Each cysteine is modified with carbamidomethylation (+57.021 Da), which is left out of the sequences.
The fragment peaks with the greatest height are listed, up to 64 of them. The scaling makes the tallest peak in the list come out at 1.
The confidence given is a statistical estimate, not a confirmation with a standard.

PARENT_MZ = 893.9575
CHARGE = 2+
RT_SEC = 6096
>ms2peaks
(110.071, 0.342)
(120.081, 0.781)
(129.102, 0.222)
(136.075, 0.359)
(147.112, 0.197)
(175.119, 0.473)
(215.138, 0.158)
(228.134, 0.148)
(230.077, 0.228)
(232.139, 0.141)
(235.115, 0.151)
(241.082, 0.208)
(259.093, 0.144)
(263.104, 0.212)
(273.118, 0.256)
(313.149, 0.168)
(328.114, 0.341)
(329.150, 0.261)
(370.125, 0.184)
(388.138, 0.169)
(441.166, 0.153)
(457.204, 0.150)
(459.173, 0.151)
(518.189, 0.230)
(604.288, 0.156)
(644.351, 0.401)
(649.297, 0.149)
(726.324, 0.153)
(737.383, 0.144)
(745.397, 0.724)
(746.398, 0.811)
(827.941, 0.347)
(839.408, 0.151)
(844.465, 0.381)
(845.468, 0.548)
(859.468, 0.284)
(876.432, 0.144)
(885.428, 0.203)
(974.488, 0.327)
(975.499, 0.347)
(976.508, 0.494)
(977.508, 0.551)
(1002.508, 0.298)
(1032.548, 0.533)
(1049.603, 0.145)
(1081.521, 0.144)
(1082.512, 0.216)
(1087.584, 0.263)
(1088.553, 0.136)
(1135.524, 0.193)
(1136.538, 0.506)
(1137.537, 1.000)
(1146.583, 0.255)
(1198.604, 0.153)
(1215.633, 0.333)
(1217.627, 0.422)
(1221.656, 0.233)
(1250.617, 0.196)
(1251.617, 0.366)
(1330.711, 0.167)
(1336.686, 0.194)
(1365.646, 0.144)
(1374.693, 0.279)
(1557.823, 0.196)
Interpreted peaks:
120.08,F immonium
1032.55,y9
175.12,y1
1217.63,y11
1146.58,y10
230.08,b2
1330.71,y12
457.20,b4
Best candidate: NDVQIANPAFIQDSVR (strong, 90%)
Modifications: none | Elemental formula: C77H123N23O26 | Calculated mass: 1785.9010 Da | Precursor mass error: -0.3 ppm | Cleavages seen: 6 of 15 | From protein: Protein mono-ADP-ribosyltransferase PARP4 (Parp4, E9PYK3) | Protein positions: 67-82 | Taxon: Mus musculus | Order taken from the database: N1-D2, V3-Q4, P8-V15

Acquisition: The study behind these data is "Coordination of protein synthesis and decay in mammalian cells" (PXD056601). The biological source of the sample is Mus musculus. The sample was digested using trypsin. MS instrument: Orbitrap Exploris 480 | fragmentation: HCD.